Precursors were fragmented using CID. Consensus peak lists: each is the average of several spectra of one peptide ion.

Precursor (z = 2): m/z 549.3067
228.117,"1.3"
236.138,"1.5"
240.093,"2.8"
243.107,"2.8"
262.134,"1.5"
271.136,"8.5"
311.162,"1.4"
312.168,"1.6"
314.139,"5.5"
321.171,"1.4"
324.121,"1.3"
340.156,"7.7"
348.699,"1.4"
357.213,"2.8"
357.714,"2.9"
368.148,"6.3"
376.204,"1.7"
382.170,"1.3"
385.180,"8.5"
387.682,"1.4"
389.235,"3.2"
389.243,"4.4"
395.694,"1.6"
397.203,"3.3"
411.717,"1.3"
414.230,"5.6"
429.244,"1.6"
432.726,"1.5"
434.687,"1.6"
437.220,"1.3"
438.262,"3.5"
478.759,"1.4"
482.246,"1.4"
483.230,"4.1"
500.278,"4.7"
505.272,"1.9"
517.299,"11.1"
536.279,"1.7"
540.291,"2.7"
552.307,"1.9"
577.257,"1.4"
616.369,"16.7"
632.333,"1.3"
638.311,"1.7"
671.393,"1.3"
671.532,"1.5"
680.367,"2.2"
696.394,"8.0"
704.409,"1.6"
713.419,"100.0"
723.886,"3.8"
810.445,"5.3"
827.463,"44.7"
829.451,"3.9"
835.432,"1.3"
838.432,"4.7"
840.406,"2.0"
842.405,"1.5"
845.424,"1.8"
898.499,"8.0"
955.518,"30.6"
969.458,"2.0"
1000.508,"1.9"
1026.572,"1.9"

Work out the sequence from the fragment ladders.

The precursor ion (m/z 549.3067, charge 2+) has a neutral mass of 1096.599 Da.

We read the y series from the C-terminus, starting from water plus a proton (19.018):
y? 389.243: +370.225 = residues left unassigned
y? 517.299: +128.056 = Q
y? 616.369: +99.070 = V
y? 713.419: +97.050 = P
y? 827.463: +114.044 = N
y? 898.499: +71.036 = A
y? 955.518: +57.019 = G
Whole peptide (MH+) minus the last y ion: 142.09 = perhaps A + A

b series | from N-terminus | start H+ (1.007):
b? 271.136: +270.129 = a gap that could be N + R
b? 385.180: +114.044 = N

Putting the steps together: <gap 142.09>GANPVQ<gap 370.225>. This is not a full sequence.

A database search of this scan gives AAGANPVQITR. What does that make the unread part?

AA accounts for the 142.09 gap (calc. 142.074).
ITR accounts for the 370.225 gap (calc. 370.233).
Peptide mass: 1096.599 Da (calculated).

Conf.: 0.99
Fragment annotation: y6 = 713.419, y7 = 827.463, y9 = 955.518, y5 = 616.369, y4 = 517.299, b4 = 271.136, b5 = 385.180, y6-NH3 = 696.394, y8 = 898.499, internal-GANP = 340.156, b5-NH3 = 368.148, y7^2+ = 414.230, internal-AGAN = 314.139, y7-NH3 = 810.445, y4-NH3 = 500.278, y3 = 389.243, internal-PVQI = 438.262, y6^2+ = 357.213, internal-GAN = 243.107, precursor-H2O^2+ = 540.291, y10-NH3^2+ = 505.272, internal-NPV = 311.162, y6-NH3^2+ = 348.699